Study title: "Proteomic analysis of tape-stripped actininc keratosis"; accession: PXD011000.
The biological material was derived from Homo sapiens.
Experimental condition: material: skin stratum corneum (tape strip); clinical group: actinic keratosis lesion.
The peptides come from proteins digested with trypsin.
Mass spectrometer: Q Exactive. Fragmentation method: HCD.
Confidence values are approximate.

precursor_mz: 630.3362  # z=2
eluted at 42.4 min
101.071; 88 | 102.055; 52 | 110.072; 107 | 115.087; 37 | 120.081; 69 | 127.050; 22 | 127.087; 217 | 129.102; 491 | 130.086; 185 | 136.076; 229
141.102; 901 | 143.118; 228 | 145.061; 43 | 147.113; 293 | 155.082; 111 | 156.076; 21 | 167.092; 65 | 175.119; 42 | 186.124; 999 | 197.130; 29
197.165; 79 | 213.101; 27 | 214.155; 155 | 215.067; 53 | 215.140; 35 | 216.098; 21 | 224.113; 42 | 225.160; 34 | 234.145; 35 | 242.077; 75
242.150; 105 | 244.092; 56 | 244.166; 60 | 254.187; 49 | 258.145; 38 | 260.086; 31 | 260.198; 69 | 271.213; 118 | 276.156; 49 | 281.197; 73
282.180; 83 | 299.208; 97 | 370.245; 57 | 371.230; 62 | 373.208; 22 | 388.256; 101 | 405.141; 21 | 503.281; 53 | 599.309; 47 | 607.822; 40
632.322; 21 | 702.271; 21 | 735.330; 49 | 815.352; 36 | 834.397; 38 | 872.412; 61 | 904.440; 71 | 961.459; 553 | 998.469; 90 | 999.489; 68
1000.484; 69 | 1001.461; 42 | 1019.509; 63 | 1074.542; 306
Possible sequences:
- (cam)-KLGGSQEDQIK	85%
Modifications: carbamidomethylation on the N-terminus; Chemical formula: C52H90N16O20; Error: +4.9 ppm; Cleavages seen: 8 of 10; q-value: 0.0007; Protein's organism: Homo sapiens; Measured neutral mass: 1258.658 Da; Residues whose order the peaks leave open: G4-Q6
Peak labels:
101.071; 88 [imm. Q] | 102.055; 52 [imm. E] | 110.072; 107 [unassigned] | 115.087; 37 [unassigned] | 120.081; 69 [unassigned] | 127.050; 22 [internal GS-H2O] | 127.087; 217 [unassigned] | 129.102; 491 [y1-H2O] | 130.086; 185 [y1-NH3] | 136.076; 229 [unassigned]
141.102; 901 [unassigned] | 143.118; 228 [unassigned] | 145.061; 43 [internal GS] | 147.113; 293 [y1] | 155.082; 111 [unassigned] | 156.076; 21 [unassigned] | 167.092; 65 [unassigned] | 175.119; 42 [unassigned] | 186.124; 999 [b1] | 197.130; 29 [unassigned]
197.165; 79 [unassigned] | 213.101; 27 [unassigned] | 214.155; 155 [internal QI-CO] | 215.067; 53 [unassigned] | 215.140; 35 [unassigned] | 216.098; 21 [internal SQ] | 224.113; 42 [unassigned] | 225.160; 34 [unassigned] | 234.145; 35 [unassigned] | 242.077; 75 [unassigned]
242.150; 105 [internal QI] | 244.092; 56 [internal DQ] | 244.166; 60 [unassigned] | 254.187; 49 [unassigned] | 258.145; 38 [unassigned] | 260.086; 31 [unassigned] | 260.198; 69 [y2] | 271.213; 118 [a2] | 276.156; 49 [unassigned] | 281.197; 73 [b2-H2O]
282.180; 83 [b2-NH3] | 299.208; 97 [b2] | 370.245; 57 [y3-H2O] | 371.230; 62 [y3-NH3] | 373.208; 22 [unassigned] | 388.256; 101 [y3] | 405.141; 21 [unassigned] | 503.281; 53 [y4] | 599.309; 47 [unassigned] | 607.822; 40 [unassigned]
632.322; 21 [y5] | 702.271; 21 [unassigned] | 735.330; 49 [unassigned] | 815.352; 36 [unassigned] | 834.397; 38 [unassigned] | 872.412; 61 [b8] | 904.440; 71 [y8] | 961.459; 553 [y9] | 998.469; 90 [unassigned] | 999.489; 68 [unassigned]
1000.484; 69 [unassigned] | 1001.461; 42 [unassigned] | 1019.509; 63 [unassigned] | 1074.542; 306 [y10]